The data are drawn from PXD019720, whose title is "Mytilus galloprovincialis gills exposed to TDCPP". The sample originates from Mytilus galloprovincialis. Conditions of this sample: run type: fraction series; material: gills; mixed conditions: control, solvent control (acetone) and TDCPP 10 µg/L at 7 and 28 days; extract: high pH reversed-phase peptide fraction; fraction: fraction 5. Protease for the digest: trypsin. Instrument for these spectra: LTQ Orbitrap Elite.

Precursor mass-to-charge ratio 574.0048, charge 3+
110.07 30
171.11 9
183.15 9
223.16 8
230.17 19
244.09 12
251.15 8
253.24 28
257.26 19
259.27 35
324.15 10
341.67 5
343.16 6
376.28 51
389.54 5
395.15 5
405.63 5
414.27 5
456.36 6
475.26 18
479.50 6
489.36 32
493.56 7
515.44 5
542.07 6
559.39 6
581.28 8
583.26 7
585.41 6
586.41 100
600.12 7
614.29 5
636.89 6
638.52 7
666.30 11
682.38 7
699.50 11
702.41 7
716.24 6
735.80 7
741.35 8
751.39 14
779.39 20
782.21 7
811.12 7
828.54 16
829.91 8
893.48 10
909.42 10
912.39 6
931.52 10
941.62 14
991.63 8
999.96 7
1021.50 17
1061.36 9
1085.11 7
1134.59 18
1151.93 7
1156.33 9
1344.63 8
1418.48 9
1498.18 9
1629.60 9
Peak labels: {"imm H": 110.07, "b2": 171.11, "cleaved tag": 230.17, "GGE internal": 244.09, "GGEV internal": 343.16, "y1": 376.28, "y2": 489.36, "y3": 586.41, "y4": 699.50, "a7": 751.39, "b7": 779.39, "y5": 828.54, "y6": 941.62, "b9": 1021.50, "b10": 1134.59}
Proposed peptide: LGGEVWHLEIPLK(+229.16)
Estimated confidence: confident
Elemental formula: C79[13C]4H131N18[15N]O20
Calculated mass: 1718.9922 Da
Matched intensity: 46%
Cleavages seen: 7 of 12
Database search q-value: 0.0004
Residues the ladder does not order: L1-G2, G3-H7